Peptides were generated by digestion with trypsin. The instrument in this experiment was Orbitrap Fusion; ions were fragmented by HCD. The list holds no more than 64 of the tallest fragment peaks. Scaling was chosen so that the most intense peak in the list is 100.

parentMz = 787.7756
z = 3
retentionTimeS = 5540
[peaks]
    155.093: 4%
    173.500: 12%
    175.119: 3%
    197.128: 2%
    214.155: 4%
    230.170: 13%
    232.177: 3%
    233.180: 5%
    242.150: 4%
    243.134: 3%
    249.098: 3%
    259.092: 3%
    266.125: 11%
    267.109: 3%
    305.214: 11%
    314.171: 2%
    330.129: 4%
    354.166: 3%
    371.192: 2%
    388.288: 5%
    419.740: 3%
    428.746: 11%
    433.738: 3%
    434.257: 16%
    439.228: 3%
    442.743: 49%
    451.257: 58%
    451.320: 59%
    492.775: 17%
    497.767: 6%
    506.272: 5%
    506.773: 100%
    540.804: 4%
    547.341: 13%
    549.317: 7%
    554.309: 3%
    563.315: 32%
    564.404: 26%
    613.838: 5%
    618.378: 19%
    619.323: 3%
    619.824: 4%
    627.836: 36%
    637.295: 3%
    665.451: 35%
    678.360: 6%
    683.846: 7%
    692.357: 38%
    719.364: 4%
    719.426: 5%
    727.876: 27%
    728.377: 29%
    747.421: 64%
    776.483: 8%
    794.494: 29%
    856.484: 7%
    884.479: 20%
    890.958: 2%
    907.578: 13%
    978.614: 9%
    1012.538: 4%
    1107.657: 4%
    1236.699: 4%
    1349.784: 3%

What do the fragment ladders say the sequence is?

Converting the precursor at m/z 787.7756 (3+) to neutral mass gives 2360.305 Da.

y series, C-terminal end first, starting from the mass of water plus a proton (19.018):
y1 451.320: +432.302 = K(+304.21)
y2 564.404: +113.084 = L/I
y3 665.451: +101.047 = T
y4 794.494: +129.043 = E
y5 907.578: +113.084 = L/I
y6 978.614: +71.036 = A
y7 1107.657: +129.043 = E
y8 1236.699: +129.042 = E
y9 1349.784: +113.085 = L/I
Remainder from the last y ion to MH+: 1011.53 = a gap of unknown composition

The b series goes from the N-terminus, and its starting value is a proton (1.007):
b1 434.257: +433.250 = E with the terminal +304.21
b2 547.341: +113.084 = L/I
b3 618.378: +71.037 = A
b4 747.421: +129.043 = E
b5 884.479: +137.058 = H
b6 1012.538: +128.059 = Q

The assignment is [TMTpro]-EIAEHQLEEALETLK[TMTpro], and calculation gives its mass as 2360.308 Da. The steps do not tell L from I, so the letters chosen there are not shown by the ladders.

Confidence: 0.99
Fragment ions:
mz,ion
506.773,b6²⁺
747.421,b4
451.320,y1
442.743,b5²⁺
692.357,b9²⁺
627.836,b8²⁺
665.451,y3
563.315,b7²⁺
728.377,b10²⁺+i
794.494,y4
727.876,b10²⁺
564.404,y2
884.479,b5
618.378,b3
434.257,b1
907.578,y5
547.341,b2
266.125,int(HQ)
305.214,intact tag
978.614,y6
776.483,y4-H2O
856.484,a5
683.846,b9-NH3²⁺
497.767,b6-H2O²⁺
719.426,a4
1236.699,y8
719.364,b10-NH3²⁺
1012.538,b6
1107.657,y7
330.129,int(EEA)
242.150,int(QL)
619.824,b8-NH3²⁺+i
214.155,int(QL-CO)
619.323,b8-NH3²⁺
243.134,int(LE)
1349.784,y9
259.092,int(EE)
554.309,b7-H2O²⁺
267.109,int(EH)
249.098,int(EH-H2O)
433.738,b5-H2O²⁺
890.958,b13-NH3²⁺
371.192,int(QLE)
314.171,int(IAE)